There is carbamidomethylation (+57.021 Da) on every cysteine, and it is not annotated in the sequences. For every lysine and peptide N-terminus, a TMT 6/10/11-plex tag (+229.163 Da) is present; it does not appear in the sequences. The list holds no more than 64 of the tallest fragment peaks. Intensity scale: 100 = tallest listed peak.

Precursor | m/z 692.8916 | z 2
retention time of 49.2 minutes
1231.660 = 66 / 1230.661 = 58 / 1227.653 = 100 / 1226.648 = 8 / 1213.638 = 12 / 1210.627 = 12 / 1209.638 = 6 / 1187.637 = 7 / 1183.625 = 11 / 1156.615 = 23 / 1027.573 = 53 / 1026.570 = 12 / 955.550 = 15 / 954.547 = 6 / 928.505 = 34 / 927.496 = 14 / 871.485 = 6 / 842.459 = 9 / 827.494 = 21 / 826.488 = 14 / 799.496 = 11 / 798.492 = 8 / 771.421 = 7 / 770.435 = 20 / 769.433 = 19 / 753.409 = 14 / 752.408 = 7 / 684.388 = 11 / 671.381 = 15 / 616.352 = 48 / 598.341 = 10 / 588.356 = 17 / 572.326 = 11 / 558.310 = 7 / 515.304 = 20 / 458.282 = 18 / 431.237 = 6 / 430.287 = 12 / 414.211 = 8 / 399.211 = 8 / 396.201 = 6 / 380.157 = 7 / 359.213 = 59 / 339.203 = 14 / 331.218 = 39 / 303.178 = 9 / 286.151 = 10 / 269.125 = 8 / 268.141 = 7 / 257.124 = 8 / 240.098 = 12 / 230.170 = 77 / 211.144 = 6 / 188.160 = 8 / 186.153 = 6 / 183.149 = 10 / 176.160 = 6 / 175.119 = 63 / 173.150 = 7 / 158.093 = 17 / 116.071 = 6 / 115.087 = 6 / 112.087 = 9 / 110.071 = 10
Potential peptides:
1. EVGTPLQQQR, 0.99
Formula: C56[13C]4H102N17[15N]O19
Monoisotopic mass: 1383.7673 Da
Precursor mass error: +1.0 ppm
Explained intensity: 44%
From protein: Complex I assembly factor Egm, mitochondrial (Egm, Q5U117)
Residues: 175-184
Neutral mass: 1383.769 Da
Order taken from the database: P5-L6
Peaks accounted for: R-NH3 immonium = 112.087 | y1-NH3 = 158.093 | y1 = 175.119 | intact tag = 230.170 | y2-NH3 = 286.151 | y2 = 303.178 | a1 = 331.218 | PLQ internal = 339.203 | b1 = 359.213 | y3-NH3 = 414.211 | a2 = 430.287 | y3 = 431.237 | b2 = 458.282 | b3 = 515.304 | a4 = 588.356 | b4-H2O = 598.341 | b4 = 616.352 | y6-NH3 = 752.408 | y6 = 769.433 | a6 = 798.492 | b6 = 826.488 | y8 = 927.496 | b7 = 954.547 | y9 = 1026.570

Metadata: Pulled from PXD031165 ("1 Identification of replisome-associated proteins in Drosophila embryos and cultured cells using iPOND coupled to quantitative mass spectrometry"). Sample origin: Drosophila melanogaster. The sample: extract: iPOND streptavidin pull-down of EdU-labelled nascent chromatin; multiplexed conditions: EdU pulse and thymidine chase replicates. Proteins were subjected to digestion with trypsin. Fragmentation = HCD.